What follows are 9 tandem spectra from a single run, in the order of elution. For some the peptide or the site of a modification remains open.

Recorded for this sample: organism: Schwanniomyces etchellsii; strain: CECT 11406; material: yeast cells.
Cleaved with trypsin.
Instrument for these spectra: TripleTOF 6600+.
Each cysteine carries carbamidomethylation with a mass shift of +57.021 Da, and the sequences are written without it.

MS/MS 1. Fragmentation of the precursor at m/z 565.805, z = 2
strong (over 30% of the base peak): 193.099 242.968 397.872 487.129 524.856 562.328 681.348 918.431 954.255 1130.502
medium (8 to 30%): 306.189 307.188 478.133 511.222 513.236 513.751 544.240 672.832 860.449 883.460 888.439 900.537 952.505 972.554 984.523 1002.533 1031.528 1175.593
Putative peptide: unknown

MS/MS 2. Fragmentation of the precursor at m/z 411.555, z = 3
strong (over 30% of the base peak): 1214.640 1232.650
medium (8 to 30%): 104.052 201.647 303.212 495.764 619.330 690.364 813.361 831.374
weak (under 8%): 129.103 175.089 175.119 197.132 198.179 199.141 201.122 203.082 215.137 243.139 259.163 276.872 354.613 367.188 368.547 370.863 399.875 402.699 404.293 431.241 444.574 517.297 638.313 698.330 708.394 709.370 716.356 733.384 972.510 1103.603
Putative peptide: unknown

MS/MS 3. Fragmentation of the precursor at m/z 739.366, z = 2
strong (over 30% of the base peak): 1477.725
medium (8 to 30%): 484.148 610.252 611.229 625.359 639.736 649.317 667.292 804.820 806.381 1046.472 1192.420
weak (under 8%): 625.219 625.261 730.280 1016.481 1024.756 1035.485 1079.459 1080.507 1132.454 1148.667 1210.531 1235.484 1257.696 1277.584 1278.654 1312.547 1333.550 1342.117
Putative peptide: no reliable match

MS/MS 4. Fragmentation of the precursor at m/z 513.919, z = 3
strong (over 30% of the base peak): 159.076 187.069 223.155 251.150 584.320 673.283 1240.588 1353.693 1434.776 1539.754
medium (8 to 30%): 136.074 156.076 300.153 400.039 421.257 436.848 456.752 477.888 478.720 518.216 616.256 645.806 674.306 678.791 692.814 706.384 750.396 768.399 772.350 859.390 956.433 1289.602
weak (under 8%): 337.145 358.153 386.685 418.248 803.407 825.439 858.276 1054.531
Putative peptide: no confident match

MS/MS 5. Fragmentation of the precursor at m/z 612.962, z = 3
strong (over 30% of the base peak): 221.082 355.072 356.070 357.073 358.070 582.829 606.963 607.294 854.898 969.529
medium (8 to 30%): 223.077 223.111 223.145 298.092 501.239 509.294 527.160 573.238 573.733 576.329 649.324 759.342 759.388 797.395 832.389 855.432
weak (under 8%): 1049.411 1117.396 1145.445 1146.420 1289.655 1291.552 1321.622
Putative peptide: QDGDQEFRDAVETAKK
Match confidence: probable, 90%
Alternatives: none
Peak assignments: precursor-17^3 at 607.29, y10^2 at 582.83, precursor-18^3 at 606.96, y15^2 at 854.90, y5 at 576.33, y9^2 at 509.29, b10-17^2 at 573.24, y14^2 at 797.40, b10-17 at 1145.45

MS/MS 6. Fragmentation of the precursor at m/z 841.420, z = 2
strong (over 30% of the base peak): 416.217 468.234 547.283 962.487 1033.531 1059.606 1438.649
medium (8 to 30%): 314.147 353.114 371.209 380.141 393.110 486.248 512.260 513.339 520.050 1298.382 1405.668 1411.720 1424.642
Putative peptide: ALTEAYAQSSLQNASK
Match confidence: probable, 85%
Alternatives: none
Peak assignments: y10 at 1033.53, int. QSSL at 416.22, y5 at 547.28, y9 at 962.49, int. QNA at 314.15, b5 at 486.25

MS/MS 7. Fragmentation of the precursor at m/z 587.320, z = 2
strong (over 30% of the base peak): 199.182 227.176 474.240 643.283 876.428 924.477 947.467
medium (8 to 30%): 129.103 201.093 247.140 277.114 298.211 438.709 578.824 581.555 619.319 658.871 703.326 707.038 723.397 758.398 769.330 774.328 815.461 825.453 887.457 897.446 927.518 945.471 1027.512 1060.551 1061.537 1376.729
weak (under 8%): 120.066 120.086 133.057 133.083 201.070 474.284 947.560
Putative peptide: ILAPSEVWMK
Match confidence: uncertain, 60%
Alternatives: none
Peak assignments: y7 at 876.43, y8 at 947.47, b2 at 227.18, a2 at 199.18, y8^2 at 474.24, y1-18 at 129.10, b3 at 298.21, y7^2 at 438.71, y9 at 1060.55, b9 at 1027.51

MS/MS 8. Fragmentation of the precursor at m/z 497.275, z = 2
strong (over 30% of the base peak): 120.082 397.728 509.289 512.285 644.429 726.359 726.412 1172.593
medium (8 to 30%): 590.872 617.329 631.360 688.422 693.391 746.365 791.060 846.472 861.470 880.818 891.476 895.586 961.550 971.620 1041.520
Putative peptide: no peptide assigned

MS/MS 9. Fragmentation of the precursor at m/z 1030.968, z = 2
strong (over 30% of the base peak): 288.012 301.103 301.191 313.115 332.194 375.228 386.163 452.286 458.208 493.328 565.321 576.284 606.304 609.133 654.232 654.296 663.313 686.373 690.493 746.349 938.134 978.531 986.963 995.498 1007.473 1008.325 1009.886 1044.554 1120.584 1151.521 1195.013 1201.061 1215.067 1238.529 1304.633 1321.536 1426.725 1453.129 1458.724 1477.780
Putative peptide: not identified